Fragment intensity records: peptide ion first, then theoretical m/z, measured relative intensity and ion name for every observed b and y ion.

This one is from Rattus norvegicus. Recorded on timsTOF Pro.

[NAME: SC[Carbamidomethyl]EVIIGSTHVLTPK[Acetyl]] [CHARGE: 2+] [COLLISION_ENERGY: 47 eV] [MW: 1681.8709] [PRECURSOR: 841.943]
mz & Height & Annotation \\
248.070 & 999 & b2 \\
476.181 & 817 & b4 \\
589.265 & 817 & b5 \\
377.113 & 701 & b3 \\
599.376 & 643 & y5 \\
1094.620 & 615 & y10 \\
981.536 & 500 & y9 \\
837.483 & 442 & y7 \\
924.515 & 413 & y8 \\
702.349 & 230 & b6 \\
1207.704 & 230 & y11 \\
736.435 & 202 & y6 \\
//

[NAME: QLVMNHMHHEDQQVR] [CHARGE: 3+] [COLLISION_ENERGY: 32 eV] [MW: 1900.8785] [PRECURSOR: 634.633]
mz & Height & Annotation \\
629.284 & 999 & b10++ \\
830.875 & 243 & y13++ \\
774.374 & 120 & y6 \\
715.821 & 118 & y11++ \\
456.220 & 111 & y7++ \\
530.305 & 110 & y4 \\
242.150 & 102 & b2 \\
781.341 & 82 & y12++ \\
645.331 & 76 & y5 \\
911.433 & 70 & y7 \\
658.799 & 57 & y10++ \\
524.750 & 56 & y8++ \\
887.417 & 48 & y14++ \\
723.361 & 47 & b6 \\
590.270 & 46 & y9++ \\
402.246 & 40 & y3 \\
1048.492 & 40 & y8 \\
472.259 & 31 & b4 \\
1179.532 & 31 & y9 \\
341.218 & 30 & b3 \\
586.302 & 27 & b5 \\
854.401 & 20 & b7 \\
991.460 & 6 & b8 \\
//

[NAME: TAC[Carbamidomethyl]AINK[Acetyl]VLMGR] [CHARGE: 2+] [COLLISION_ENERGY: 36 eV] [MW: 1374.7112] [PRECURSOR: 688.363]
mz & Height & Annotation \\
404.160 & 999 & b4 \\
476.265 & 818 & y4 \\
859.482 & 676 & y7 \\
972.566 & 494 & y8 \\
575.333 & 464 & y5 \\
1043.603 & 414 & y9 \\
363.181 & 394 & y3 \\
745.439 & 383 & y6 \\
801.392 & 232 & b7 \\
333.123 & 212 & b3 \\
//

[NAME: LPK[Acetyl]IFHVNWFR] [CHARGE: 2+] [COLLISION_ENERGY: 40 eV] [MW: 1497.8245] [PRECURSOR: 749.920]
mz & Height & Annotation \\
381.250 & 999 & b3 \\
1005.505 & 584 & y7 \\
494.334 & 542 & b4 \\
778.461 & 452 & b6 \\
622.310 & 388 & y4 \\
641.402 & 383 & b5 \\
721.378 & 335 & y5 \\
322.187 & 298 & y2 \\
1288.695 & 287 & y9 \\
858.437 & 282 & y6 \\
1118.589 & 255 & y8 \\
877.529 & 239 & b7 \\
991.572 & 218 & b8 \\
508.267 & 128 & y3 \\
//

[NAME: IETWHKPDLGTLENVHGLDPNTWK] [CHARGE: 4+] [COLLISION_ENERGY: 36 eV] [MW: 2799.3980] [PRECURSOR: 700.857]
mz & Height & Annotation \\
534.267 & 999 & y9++ \\
645.336 & 965 & y5 \\
589.304 & 903 & b10++ \\
840.921 & 679 & y15++ \\
344.182 & 651 & b3 \\
1067.550 & 645 & y19++ \\
1003.503 & 634 & y18++ \\
548.283 & 567 & y4 \\
812.410 & 544 & y14++ \\
696.370 & 533 & b12++ \\
935.976 & 528 & b16++ \\
504.251 & 488 & b8++ \\
667.320 & 488 & b5 \\
333.192 & 471 & y2 \\
760.362 & 460 & y6 \\
761.886 & 455 & y13++ \\
954.976 & 455 & y17++ \\
930.468 & 438 & y8 \\
243.134 & 432 & b2 \\
817.912 & 432 & b14++ \\
705.344 & 415 & y12++ \\
323.171 & 404 & y5++ \\
530.261 & 376 & b4 \\
639.828 & 359 & b11++ \\
760.891 & 359 & b13++ \\
897.463 & 359 & y16++ \\
640.823 & 337 & y11++ \\
583.801 & 320 & y10++ \\
1007.495 & 320 & b8 \\
795.415 & 258 & b6 \\
434.240 & 219 & y3 \\
873.446 & 208 & y7 \\
867.446 & 174 & b15++ \\
1067.527 & 157 & y9 \\
560.793 & 140 & b9++ \\
1078.542 & 140 & b19++ \\
1280.638 & 140 & y11 \\
//

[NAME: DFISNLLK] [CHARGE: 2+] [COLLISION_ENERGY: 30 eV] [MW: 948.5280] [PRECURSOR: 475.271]
mz & Height & Annotation \\
574.356 & 999 & y5 \\
687.440 & 740 & y6 \\
373.281 & 584 & y3 \\
487.324 & 391 & y4 \\
263.103 & 331 & b2 \\
834.508 & 271 & y7 \\
//

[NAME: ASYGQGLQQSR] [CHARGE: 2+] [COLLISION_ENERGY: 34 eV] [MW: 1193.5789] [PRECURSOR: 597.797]
mz & Height & Annotation \\
933.442 & 999 & b9 \\
688.374 & 893 & y6 \\
518.268 & 799 & y4 \\
631.352 & 776 & y5 \\
816.432 & 764 & y7 \\
390.210 & 717 & y3 \\
262.151 & 599 & y2 \\
873.454 & 494 & y8 \\
564.241 & 411 & b6 \\
//

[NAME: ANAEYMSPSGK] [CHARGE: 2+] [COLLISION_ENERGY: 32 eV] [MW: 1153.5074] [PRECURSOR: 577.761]
mz & Height & Annotation \\
606.292 & 999 & y6 \\
769.355 & 837 & y7 \\
475.251 & 620 & y5 \\
388.219 & 586 & y4 \\
969.435 & 571 & y9 \\
257.124 & 546 & b3 \\
386.167 & 463 & b4 \\
951.388 & 335 & b9 \\
898.398 & 320 & y8 \\
291.166 & 290 & y3 \\
549.230 & 207 & b5 \\
680.271 & 162 & b6 \\
//

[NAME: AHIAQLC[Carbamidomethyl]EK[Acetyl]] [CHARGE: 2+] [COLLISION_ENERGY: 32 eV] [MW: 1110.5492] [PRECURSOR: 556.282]
mz & Height & Annotation \\
521.283 & 999 & b5 \\
478.197 & 735 & y3 \\
634.367 & 661 & b6 \\
794.398 & 352 & b7 \\
393.224 & 351 & b4 \\
322.187 & 300 & b3 \\
923.440 & 268 & b8 \\
318.166 & 224 & y2 \\
209.103 & 145 & b2 \\
591.281 & 113 & y4 \\
903.460 & 59 & y7 \\
790.376 & 56 & y6 \\
1040.519 & 52 & y8 \\
189.123 & 51 & y1 \\
719.339 & 29 & y5 \\
//

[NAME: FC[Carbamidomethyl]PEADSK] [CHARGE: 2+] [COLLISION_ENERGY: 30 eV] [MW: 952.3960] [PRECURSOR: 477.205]
mz & Height & Annotation \\
646.304 & 999 & y6 \\
308.106 & 646 & b2 \\
549.251 & 525 & y5 \\
420.209 & 517 & y4 \\
806.335 & 465 & y7 \\
534.202 & 353 & b4 \\
//